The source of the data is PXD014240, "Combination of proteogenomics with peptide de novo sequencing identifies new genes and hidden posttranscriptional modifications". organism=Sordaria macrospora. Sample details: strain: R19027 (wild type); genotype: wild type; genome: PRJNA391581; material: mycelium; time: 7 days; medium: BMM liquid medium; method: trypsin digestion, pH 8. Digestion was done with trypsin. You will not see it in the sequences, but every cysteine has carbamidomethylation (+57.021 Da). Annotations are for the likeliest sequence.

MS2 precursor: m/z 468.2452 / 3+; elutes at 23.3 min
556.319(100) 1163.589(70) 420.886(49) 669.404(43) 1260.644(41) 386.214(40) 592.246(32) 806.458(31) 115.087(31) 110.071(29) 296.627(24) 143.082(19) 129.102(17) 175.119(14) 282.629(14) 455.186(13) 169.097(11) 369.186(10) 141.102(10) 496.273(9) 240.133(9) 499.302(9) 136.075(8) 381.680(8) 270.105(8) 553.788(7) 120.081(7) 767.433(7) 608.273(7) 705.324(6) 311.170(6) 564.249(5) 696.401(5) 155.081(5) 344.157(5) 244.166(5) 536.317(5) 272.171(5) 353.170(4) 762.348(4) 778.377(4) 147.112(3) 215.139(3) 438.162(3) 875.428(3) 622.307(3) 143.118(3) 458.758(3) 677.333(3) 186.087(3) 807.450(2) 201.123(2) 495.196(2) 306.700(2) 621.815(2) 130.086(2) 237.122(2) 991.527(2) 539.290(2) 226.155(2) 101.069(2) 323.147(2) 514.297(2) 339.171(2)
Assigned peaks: 556.319 (y5), 1163.589 (y11), 420.886 (y12^3), 669.404 (y6), 1260.644 (y12), 386.214 (y3), 592.246 (PGDGQH internal), 806.458 (y7), 115.087 (a2), 110.071 (imm. H), 143.082 (b2), 175.119 (y1), 455.186 (PGDGQ internal), 169.097 (AP internal), 369.186 (y3-17), 141.102 (AP-28 internal), 496.273 (y9^2), 240.133 (b3), 499.302 (y4), 270.105 (PGD internal), 553.788 (y10^2), 155.081 (PG internal), 622.307 (y12-17^2), 186.087 (GQ internal), 621.815 (y12-18^2), 991.527 (y9), 539.290 (y5-17), 101.069 (imm. Q), 323.147 (GQH internal)
Proposed peptide: AAPGDGQHLGLPNR (confidence 99%)
Mods: none
Chemical formula: C59H95N21O19
Theoretical neutral mass: 1401.7113 Da
Precursor mass error: +1.8 ppm
Explained intensity: 76%
Cleavages seen: 10 of 13
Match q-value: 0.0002
Protein: alpha-glucosidase (SMACR_08660, A0A8S8ZKC9)
Position in protein: 469-482
Specificity: one end was not made by the enzyme
Residues the ladder does not order: G6-Q7, P12-N13